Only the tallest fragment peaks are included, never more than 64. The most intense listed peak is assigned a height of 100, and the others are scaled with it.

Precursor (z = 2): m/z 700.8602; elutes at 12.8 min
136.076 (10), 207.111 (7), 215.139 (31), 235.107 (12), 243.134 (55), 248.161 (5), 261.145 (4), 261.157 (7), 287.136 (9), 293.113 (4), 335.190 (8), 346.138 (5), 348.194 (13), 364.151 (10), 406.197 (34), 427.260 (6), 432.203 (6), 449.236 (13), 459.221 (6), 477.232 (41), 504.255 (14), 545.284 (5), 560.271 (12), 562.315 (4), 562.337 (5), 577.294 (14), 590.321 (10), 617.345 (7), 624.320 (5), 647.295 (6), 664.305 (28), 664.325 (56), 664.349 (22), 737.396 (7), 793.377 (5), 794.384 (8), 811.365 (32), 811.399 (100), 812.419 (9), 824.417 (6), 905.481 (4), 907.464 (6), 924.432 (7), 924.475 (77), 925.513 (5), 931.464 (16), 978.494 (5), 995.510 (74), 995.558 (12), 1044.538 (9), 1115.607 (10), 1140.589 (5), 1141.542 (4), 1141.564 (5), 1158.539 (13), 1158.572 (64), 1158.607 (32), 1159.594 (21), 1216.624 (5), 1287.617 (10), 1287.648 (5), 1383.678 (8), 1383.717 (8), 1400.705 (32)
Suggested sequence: LEYALFSQNSTK 50% / IEYALFSQNSTK 50%
Marked peaks, taking the likeliest candidate: 248.16 = y2; 335.19 = y3; 449.24 = y4; 577.29 = y5; 664.33 = y6; 811.40 = y7; 924.48 = y8; 995.51 = y9; 1158.57 = y10; 1287.62 = y11; 243.13 = b2; 406.20 = b3; 477.23 = b4; 590.32 = b5; 737.40 = b6; 824.42 = b7; 432.20 = y4-NH3; 560.27 = y5-NH3; 647.30 = y6-NH3; 793.38 = y7-H2O; 907.46 = y8-NH3; 978.49 = y9-NH3; 1140.59 = y10-H2O; 1141.54 = y10-NH3; 459.22 = b4-H2O; 215.14 = a2; 1400.71 = precursor; 207.11 = internal YA-CO; 235.11 = internal YA; 261.16 = internal LF; 293.11 = internal EY; 346.14 = internal EYA-H2O; 348.19 = internal YAL; 364.15 = internal EYA; 136.08 = imm Y

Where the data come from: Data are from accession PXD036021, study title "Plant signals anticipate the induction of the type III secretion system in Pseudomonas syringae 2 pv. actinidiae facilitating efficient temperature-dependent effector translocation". Sample origin: Pseudomonas syringae. The protease here was trypsin. The spectra were recorded on TripleTOF 5600.